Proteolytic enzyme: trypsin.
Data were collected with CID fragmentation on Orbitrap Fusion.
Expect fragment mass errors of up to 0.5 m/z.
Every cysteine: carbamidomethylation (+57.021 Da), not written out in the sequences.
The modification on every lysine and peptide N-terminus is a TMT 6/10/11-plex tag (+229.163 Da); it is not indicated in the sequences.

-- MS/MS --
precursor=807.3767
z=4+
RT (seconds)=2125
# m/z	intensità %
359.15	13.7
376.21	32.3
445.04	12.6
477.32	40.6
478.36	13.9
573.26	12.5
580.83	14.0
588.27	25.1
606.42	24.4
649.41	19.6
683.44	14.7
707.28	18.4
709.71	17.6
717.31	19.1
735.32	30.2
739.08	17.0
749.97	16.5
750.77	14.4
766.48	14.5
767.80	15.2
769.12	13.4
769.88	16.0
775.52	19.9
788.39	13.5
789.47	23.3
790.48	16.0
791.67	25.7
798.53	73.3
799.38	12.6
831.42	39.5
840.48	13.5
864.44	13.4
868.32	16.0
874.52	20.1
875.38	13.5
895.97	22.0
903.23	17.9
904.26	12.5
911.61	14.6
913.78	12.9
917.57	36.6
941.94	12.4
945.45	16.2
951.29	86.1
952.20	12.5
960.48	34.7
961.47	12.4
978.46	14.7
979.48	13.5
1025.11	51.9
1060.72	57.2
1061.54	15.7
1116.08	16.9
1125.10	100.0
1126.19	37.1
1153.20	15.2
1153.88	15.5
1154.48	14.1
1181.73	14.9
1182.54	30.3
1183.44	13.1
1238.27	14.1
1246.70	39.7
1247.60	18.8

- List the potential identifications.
  EEEGKEEEGGEEEEAEGGEEETK
Match confidence: 99%

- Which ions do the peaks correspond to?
  359.15 [b1], 376.21 [y1], 477.32 [y2], 478.36 [y2 isotope], 588.27 [y3-H2O], 606.42 [y3], 717.31 [y4-H2O], 735.32 [y4], 831.42 [b11++], 864.44 [y5], 895.97 [b12++ or y15-H2O++], 960.48 [b13++], 978.46 [y7], 1025.11 [b14++], 1060.72 [b15++], 1116.08 [b16-H2O++], 1125.10 [b16++], 1153.88 [b17++], 1246.70 [b19++]